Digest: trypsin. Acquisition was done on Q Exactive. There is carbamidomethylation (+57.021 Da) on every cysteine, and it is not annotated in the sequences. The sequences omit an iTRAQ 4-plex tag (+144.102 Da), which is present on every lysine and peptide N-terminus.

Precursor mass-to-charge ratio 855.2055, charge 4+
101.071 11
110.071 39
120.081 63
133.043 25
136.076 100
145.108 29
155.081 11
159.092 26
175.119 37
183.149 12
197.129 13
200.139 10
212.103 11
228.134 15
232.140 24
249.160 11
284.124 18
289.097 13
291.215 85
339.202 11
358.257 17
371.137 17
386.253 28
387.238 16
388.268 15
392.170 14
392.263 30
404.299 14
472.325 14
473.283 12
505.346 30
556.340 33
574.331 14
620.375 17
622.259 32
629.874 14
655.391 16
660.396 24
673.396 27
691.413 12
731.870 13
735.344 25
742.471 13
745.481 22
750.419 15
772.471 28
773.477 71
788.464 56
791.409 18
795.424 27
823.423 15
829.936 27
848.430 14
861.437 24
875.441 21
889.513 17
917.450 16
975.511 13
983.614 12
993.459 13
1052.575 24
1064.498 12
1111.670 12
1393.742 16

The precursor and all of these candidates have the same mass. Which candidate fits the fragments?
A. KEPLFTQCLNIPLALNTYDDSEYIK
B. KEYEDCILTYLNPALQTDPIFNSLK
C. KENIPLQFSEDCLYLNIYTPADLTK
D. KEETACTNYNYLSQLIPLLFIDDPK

C; KENIPLQFSEDCLYLNIYTPADLTK.

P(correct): 99%
Matched peaks:
101.071 imm Q
120.081 imm F
133.043 imm C(cam)
136.076 imm Y
145.108 whole tag
200.139 NI-CO internal
228.134 NI internal
284.124 PAD internal
291.215 y1
339.202 PLQ internal
387.238 b4 2+
392.263 y2
505.346 y3
556.340 b7 2+
574.331 y9-H2O 2+
620.375 y4
629.874 b8 2+
660.396 b3
673.396 b9 2+
691.413 y5
745.481 a4
773.477 b4
788.464 y6
795.424 b11 2+
875.441 b12 2+
889.513 y7
983.614 b6
1052.575 y8
1111.670 b7